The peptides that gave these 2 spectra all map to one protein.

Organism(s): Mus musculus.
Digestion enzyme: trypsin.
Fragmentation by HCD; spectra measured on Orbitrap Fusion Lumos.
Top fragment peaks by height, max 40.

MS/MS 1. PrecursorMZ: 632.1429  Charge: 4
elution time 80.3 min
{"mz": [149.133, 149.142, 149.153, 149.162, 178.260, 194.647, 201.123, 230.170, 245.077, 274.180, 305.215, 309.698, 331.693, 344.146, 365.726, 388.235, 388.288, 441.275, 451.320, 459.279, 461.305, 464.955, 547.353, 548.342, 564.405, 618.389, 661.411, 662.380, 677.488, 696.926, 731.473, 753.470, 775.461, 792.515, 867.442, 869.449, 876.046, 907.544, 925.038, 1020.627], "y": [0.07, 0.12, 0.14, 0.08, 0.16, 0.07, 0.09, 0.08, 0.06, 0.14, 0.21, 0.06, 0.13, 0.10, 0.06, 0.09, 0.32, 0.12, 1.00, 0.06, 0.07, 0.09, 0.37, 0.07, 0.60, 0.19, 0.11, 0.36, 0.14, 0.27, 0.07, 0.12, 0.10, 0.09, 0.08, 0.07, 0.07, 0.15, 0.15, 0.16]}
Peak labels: 451.320 (y1 +K(+304.21)), 564.405 (y2 +L), 677.488 (y3 +L), 792.515 (y4 +D), 907.544 (y5 +D), 1020.627 (y6 +L), 876.046 (y10 2+), 547.353 (b2 +NK(+304.21)), 274.180 (b2 2+), 662.380 (b3 +D), 331.693 (b3 2+), 775.461 (b4 +I), 388.235 (b4 2+), 661.411 (b6 2+ +NK(+304.21)), 441.275 (b6 3+), 696.926 (b7 2+ +A), 464.955 (b7 3+), 753.470 (b8 2+ +I), 925.038 (b11 2+ +LDD), 344.146 (internal LDD), 618.389 (internal NK(+304.21)A), 731.473 (internal INK(+304.21)A), 305.215 (intact tag)
Suggested sequence: NK(+304.21)DINK(+304.21)AILDDLLK(+304.21), 99%

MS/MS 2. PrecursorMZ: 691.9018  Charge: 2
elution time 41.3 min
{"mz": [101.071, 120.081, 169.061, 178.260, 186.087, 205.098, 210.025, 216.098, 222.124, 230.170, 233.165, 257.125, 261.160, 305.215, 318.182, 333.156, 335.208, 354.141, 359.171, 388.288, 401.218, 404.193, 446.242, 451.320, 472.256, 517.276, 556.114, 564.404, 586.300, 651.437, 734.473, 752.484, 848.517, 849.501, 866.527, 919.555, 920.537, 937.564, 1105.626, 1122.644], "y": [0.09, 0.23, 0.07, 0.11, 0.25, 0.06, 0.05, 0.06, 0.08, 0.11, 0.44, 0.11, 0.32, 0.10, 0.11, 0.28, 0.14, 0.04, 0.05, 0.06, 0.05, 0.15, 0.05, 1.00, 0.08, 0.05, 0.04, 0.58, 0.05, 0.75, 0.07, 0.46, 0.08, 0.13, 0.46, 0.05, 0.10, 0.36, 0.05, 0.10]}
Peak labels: 451.320 (y1 +K(+304.21)), 564.404 (y2 +L), 651.437 (y3 +S), 752.484 (y4 +T), 866.527 (y5 +N), 937.564 (y6 +A), 1122.644 (y8 +GQ), 261.160 (b2 +IF), 318.182 (b3 +G), 446.242 (b4 +Q), 517.276 (b5 +A), 734.473 (y4-H2O), 848.517 (y5-H2O), 849.501 (y5-NH3), 919.555 (y6-H2O), 920.537 (y6-NH3), 1105.626 (y8-NH3), 233.165 (a2), 186.087 (internal GQ), 205.098 (internal FG), 216.098 (internal NT), 257.125 (internal GQA), 333.156 (internal FGQ), 404.193 (internal FGQA), 101.071 (Q immonium), 120.081 (F immonium), 305.215 (intact tag)
Suggested sequence: IFGQANTSLK(+304.21), 99%

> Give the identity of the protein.
Long-chain-fatty-acid--CoA ligase 1 (Acsl1, P41216).

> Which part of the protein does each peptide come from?
IFGQANTSLK (378-387), NKDINKAILDDLLK (628-641).

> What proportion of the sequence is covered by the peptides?
They account for 24 of the protein's 699 residues (3%).